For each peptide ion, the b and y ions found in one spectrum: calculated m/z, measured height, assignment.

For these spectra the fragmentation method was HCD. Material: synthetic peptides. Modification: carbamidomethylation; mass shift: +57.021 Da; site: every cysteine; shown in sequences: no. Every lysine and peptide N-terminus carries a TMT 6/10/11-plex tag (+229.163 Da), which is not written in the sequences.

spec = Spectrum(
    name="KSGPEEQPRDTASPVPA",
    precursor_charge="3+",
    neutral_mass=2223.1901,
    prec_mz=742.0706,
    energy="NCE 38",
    masses=np.array([187.1077, 366.2444, 479.2921, 543.8134, 587.4281, 607.8427, 674.4601, 791.9331, 842.4570, 877.9755, 913.4738, 921.4915, 957.5770, 970.0179, 1019.5521, 1086.6195, 1214.6781]),
    heights=np.array([100, 2, 2, 2, 4, 4, 1, 4, 2, 3, 5, 14, 1, 6, 9, 1, 1]),
    label=["y2", "b3(2+)", "b5(2+)", "b6(2+)", "b1", "b7(2+)", "b2", "b10(2+)", "b11(2+)", "b12(2+)", "y9", "b13(2+)", "b5", "b14(2+)", "b15(2+)", "b6", "b7"]
)

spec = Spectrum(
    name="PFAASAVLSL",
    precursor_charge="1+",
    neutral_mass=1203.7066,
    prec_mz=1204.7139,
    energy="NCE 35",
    masses=np.array([327.2230, 474.2914, 545.3285, 616.3656, 703.3976, 774.4348, 873.5032, 986.5872, 1073.6193]),
    heights=np.array([4, 53, 74, 60, 86, 100, 53, 21, 6]),
    label=["b1", "b2", "b3", "b4", "b5", "b6", "b7", "b8", "b9"]
)

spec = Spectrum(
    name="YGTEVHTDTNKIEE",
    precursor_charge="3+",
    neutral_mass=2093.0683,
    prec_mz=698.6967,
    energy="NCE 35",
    masses=np.array([148.0604, 277.1030, 393.2336, 450.2550, 458.7399, 509.2638, 551.3027, 566.7772, 617.3011, 658.3382, 674.3226, 680.3453, 707.8724, 747.4450, 779.4137, 861.4879, 916.4726, 962.5356, 1077.5625, 1178.6102, 1315.6691]),
    heights=np.array([2, 1, 7, 4, 35, 15, 11, 22, 4, 9, 6, 100, 3, 10, 81, 10, 4, 16, 16, 18, 2]),
    label=["y1", "y2", "b1", "b2", "b6(2+)", "b7(2+)", "b3", "b8(2+)", "b9(2+)", "y9(2+)", "b10(2+)", "b4", "y10(2+)", "y4", "b5", "y5", "b6", "y6", "y7", "y8", "y9"]
)

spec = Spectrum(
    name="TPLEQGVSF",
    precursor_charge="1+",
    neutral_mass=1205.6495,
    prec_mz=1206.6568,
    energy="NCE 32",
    masses=np.array([253.1183, 331.2179, 428.2707, 537.2667, 541.3547, 666.3093, 670.3973, 798.4559, 855.4774, 876.4462, 954.5458, 1041.5778]),
    heights=np.array([4, 100, 2, 6, 41, 2, 99, 70, 100, 42, 73, 31]),
    label=["y2", "b1", "b2", "y5", "b3", "y6", "b4", "b5", "b6", "y8", "b7", "b8"]
)

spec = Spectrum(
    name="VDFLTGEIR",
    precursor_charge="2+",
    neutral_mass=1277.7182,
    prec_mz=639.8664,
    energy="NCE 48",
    masses=np.array([175.1190, 288.2030, 329.2386, 417.2456, 444.2656, 474.2671, 575.3148, 591.3340, 688.3988, 704.4180, 805.4657, 835.4672, 862.4872, 950.4942, 991.5298]),
    heights=np.array([91, 80, 23, 2, 100, 10, 9, 72, 5, 25, 9, 40, 17, 9, 9]),
    label=["y1", "y2", "b1", "y3", "b2", "y4", "y5", "b3", "y6", "b4", "b5", "y7", "b6", "y8", "b7"]
)

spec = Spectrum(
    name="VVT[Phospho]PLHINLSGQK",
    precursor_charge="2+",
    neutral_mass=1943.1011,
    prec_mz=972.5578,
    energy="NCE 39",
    masses=np.array([329.2386, 376.2757, 428.3070, 504.3343, 561.3558, 563.3325, 648.3878, 761.4719, 875.5148, 988.5989, 1125.6577, 1238.7418, 1335.7946]),
    heights=np.array([100, 58, 49, 10, 38, 9, 50, 22, 60, 30, 33, 6, 29]),
    label=["b1", "y1", "b2", "y2", "y3", "y8(2+)", "y4", "y5", "y6", "y7", "y8", "y9", "y10"]
)

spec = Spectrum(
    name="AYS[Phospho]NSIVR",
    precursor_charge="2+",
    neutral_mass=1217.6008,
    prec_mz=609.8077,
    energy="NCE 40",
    masses=np.array([175.1190, 274.1874, 301.2073, 387.2714, 464.2707, 474.3035, 588.3464, 832.3440]),
    heights=np.array([100, 15, 33, 10, 13, 9, 17, 4]),
    label=["y1", "y2", "b1", "y3", "b2", "y4", "y5", "b5"]
)

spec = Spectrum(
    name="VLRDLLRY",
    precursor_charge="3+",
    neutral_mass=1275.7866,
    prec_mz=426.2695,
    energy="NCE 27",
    masses=np.array([182.0812, 299.7155, 329.2386, 338.1823, 357.2290, 413.7710, 442.3227, 451.2664, 470.3131, 474.7849, 564.3504, 679.3774]),
    heights=np.array([27, 49, 49, 15, 100, 37, 36, 69, 69, 17, 92, 78]),
    label=["y1", "b3(2+)", "b1", "y2", "b4(2+)", "b5(2+)", "b2", "y3", "b6(2+)", "y7(2+)", "y4", "y5"]
)

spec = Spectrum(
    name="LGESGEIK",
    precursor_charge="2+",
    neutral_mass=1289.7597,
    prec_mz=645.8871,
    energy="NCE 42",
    masses=np.array([343.2543, 376.2757, 400.2757, 489.3598, 529.3184, 616.3503, 618.4024, 673.3718, 675.4238, 762.4559, 802.4144, 915.4985, 948.5200]),
    heights=np.array([30, 100, 16, 39, 29, 10, 4, 14, 13, 20, 50, 10, 30]),
    label=["b1", "y1", "b2", "y2", "b3", "b4", "y3", "b5", "y4", "y5", "b6", "b7", "y7"]
)

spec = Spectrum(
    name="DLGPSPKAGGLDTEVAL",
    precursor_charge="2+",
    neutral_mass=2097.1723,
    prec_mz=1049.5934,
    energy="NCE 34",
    masses=np.array([132.1019, 203.1390, 302.2074, 345.1971, 458.2812, 515.3027, 612.3555, 612.8713, 641.3820, 669.8927, 699.3875, 700.4033, 726.4348, 783.9482, 820.9565, 834.4720, 877.4985, 898.9933, 948.5276, 984.0461, 1153.6981, 1224.7352, 1399.7994, 1566.8892, 1583.8842, 1640.9056]),
    heights=np.array([3, 6, 1, 100, 40, 38, 6, 17, 12, 17, 22, 9, 14, 88, 7, 21, 13, 84, 28, 14, 4, 3, 6, 2, 2, 4]),
    label=["y1", "y2", "y3", "b1", "b2", "b3", "b4", "b8(2+)", "b9(2+)", "b10(2+)", "b5", "y12(2+)", "b11(2+)", "b12(2+)", "y15(2+)", "b13(2+)", "y16(2+)", "b14(2+)", "b15(2+)", "b16(2+)", "b7", "b8", "y12", "b12", "y14", "y15"]
)

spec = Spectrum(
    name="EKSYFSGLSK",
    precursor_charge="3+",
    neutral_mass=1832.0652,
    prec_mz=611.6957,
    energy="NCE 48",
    masses=np.array([358.7390, 359.2128, 376.2757, 402.2550, 463.3078, 483.7867, 557.3209, 576.3918, 600.8369, 629.3476, 633.4133, 716.4707, 720.4453, 737.9371, 803.5027, 867.5137, 966.5660, 1030.5770, 1113.6345, 1117.6091]),
    heights=np.array([19, 91, 66, 46, 100, 45, 31, 17, 26, 29, 36, 15, 39, 4, 12, 11, 11, 6, 5, 6]),
    label=["b2(2+)", "b1", "y1", "b3(2+)", "y2", "b4(2+)", "b5(2+)", "y3", "b6(2+)", "b7(2+)", "y4", "b2", "y5", "y9(2+)", "b3", "y6", "b4", "y7", "b5", "y8"]
)

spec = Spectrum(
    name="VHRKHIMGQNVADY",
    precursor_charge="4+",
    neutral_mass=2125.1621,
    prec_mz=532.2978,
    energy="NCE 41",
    masses=np.array([182.0812, 297.1081, 329.2386, 372.9100, 410.6047, 454.2849, 466.2975, 473.2920, 515.9782, 553.9925, 558.8614, 587.0153, 610.6943, 615.4034, 649.0367, 680.9236, 709.4344, 773.4637, 830.4851]),
    heights=np.array([29, 14, 2, 4, 4, 6, 1, 8, 30, 100, 3, 6, 2, 2, 5, 1, 2, 5, 17]),
    label=["y1", "y2", "b1", "b5(3+)", "b6(3+)", "b7(3+)", "b2", "b8(3+)", "b9(3+)", "b10(3+)", "b5(2+)", "b11(3+)", "b12(3+)", "b6(2+)", "b13(3+)", "b7(2+)", "b8(2+)", "b9(2+)", "b10(2+)"]
)

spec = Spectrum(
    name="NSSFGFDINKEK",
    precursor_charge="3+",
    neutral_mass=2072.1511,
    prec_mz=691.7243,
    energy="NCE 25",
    masses=np.array([344.2131, 376.2757, 431.2452, 431.7917, 488.8132, 505.3183, 518.2772, 545.3552, 602.8687, 676.4030, 704.9136, 722.3671, 778.4479, 784.9273, 821.9639, 849.4486, 865.4799, 976.6191, 984.4624]),
    heights=np.array([10, 16, 5, 5, 6, 5, 5, 100, 5, 5, 8, 4, 3, 5, 9, 14, 12, 4, 48]),
    label=["b1", "y1", "b2", "y3(2+)", "y4(2+)", "y2", "b3", "y5(2+)", "y6(2+)", "y7(2+)", "y8(2+)", "b5", "y9(2+)", "b10(2+)", "y10(2+)", "b11(2+)", "y11(2+)", "y4", "b7"]
)